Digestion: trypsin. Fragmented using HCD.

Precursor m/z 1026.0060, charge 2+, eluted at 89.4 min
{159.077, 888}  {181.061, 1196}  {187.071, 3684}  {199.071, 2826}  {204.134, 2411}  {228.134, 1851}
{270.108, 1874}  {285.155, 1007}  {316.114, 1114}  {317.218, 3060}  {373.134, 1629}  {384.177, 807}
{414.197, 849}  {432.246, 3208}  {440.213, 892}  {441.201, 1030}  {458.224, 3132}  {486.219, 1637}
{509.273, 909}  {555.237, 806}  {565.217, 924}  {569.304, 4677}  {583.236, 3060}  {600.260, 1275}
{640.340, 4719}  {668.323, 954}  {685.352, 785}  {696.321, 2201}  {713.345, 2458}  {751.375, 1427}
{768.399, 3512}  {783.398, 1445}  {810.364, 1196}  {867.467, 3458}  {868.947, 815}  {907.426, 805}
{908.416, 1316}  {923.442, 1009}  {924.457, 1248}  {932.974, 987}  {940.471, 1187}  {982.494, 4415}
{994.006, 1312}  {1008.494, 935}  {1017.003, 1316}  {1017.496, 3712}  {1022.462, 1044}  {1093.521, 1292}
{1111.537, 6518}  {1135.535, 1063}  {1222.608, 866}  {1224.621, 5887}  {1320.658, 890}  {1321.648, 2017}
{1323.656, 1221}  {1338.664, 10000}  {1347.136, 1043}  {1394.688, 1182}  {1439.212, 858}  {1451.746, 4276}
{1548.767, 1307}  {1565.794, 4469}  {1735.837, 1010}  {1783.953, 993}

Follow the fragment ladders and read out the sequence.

Precursor (2+) at m/z 1026.0060: neutral mass 2049.997 Da.

The y ladder begins at 19.018 (water plus a proton) and is read from the C-terminus:
y2 204.134: +185.116 = a gap (could be G + K, in either order)
y3 317.218: +113.084 = L/I
y4 432.246: +115.028 = D
y5 569.304: +137.058 = H
y6 640.340: +71.036 = A
y7 768.399: +128.059 = Q
y8 867.467: +99.068 = V
y9 982.494: +115.027 = D
y10 1111.537: +129.043 = E
y11 1224.621: +113.084 = L/I
y12 1338.664: +114.043 = N
y13 1451.746: +113.082 = L/I
y14 1565.794: +114.048 = N
Gap between the last y ion and the whole peptide (MH+): 485.21 = a gap (residues unknown)

The b ladder begins at 1.007 (a proton) and is read from the N-terminus:
b? 187.071: +186.064 = a gap (could be W, or A + D, or E + G, in either order)
b? 316.114: +129.043 = E
b? 373.134: +57.020 = G
b? 486.219: +113.085 = L/I
b? 600.260: +114.041 = N
b? 713.345: +113.085 = L/I
b? 940.471: +227.126 = a gap (could be A + R, or L/I + N, or Q + V, in either order)

The steps fix [186.064 Da]EGLNLNLEDVQAHDL[185.116 Da], where a mass stands for residues that they leave open. I and L are not distinguished.

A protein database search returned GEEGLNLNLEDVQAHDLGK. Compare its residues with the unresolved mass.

186.064 Da is GE, whose residues add up to 186.064.
185.116 Da is GK, whose residues add up to 185.116.
Peptide mass: 2049.997 Da (calculated).

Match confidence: firm
Annotated peaks: {"159.077": "a2", "187.071": "b2", "204.134": "y2", "228.134": "int LN", "285.155": "int GLN", "316.114": "b3", "317.218": "y3", "373.134": "b4", "414.197": "int EGLN", "432.246": "y4", "458.224": "a5", "486.219": "b5", "569.304": "y5", "583.236": "b6-NH3", "600.260": "b6", "640.340": "y6", "685.352": "a7", "696.321": "b7-NH3", "713.345": "b7", "751.375": "y7-NH3", "768.399": "y7", "783.398": "y14++", "810.364": "b8-NH3", "867.467": "y8", "923.442": "b9-NH3", "932.974": "y17++", "940.471": "b9", "982.494": "y9", "1017.003": "p-H2O++", "1017.496": "p-NH3++", "1093.521": "y10-H2O", "1111.537": "y10", "1224.621": "y11", "1320.658": "y12-H2O", "1321.648": "y12-NH3", "1338.664": "y12", "1451.746": "y13", "1548.767": "y14-NH3", "1565.794": "y14"}